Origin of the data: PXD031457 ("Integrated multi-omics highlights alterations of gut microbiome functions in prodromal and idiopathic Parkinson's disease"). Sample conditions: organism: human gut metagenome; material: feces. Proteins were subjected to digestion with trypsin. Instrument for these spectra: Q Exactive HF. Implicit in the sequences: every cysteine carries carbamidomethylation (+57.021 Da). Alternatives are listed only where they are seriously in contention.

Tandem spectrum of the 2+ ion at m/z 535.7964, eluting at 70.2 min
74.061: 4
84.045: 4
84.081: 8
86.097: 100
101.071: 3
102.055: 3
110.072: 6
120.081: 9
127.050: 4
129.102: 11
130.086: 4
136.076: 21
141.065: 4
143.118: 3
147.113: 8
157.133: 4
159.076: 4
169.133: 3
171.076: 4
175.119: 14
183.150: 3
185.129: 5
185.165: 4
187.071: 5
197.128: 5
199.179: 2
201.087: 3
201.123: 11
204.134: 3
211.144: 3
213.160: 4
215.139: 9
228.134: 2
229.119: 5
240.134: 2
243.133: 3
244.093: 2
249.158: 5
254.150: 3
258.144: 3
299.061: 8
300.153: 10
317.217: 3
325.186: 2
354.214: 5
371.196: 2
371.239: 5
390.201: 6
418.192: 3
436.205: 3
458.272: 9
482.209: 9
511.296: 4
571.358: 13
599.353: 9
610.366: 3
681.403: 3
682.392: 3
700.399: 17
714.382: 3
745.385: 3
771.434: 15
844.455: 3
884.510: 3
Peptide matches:
* ADLAELSPVR (prob. 99%)
Modifications: none | Chemical formula: C46H79N13O16 | Intensity explained: 58% | Observed mass: 1069.578 Da | Order not shown by the fragments: A1-D2, P8-V9
Marked peaks:
86.097	immonium L/I
700.399	y6
771.434	y7
175.119	y1
571.358	y5
201.123	LS internal
300.153	b3
215.139	EL-CO internal
458.272	y4
354.214	y3-NH3
185.129	LA internal
371.239	y3
187.071	b2
197.128	PV internal
229.119	DL internal
159.076	a2
84.045	immonium E-H2O
157.133	LA-CO internal
169.133	PV-CO internal
243.133	EL internal
884.510	y8
201.087	AE internal
102.055	immonium E
682.392	y6-H2O
371.196	b4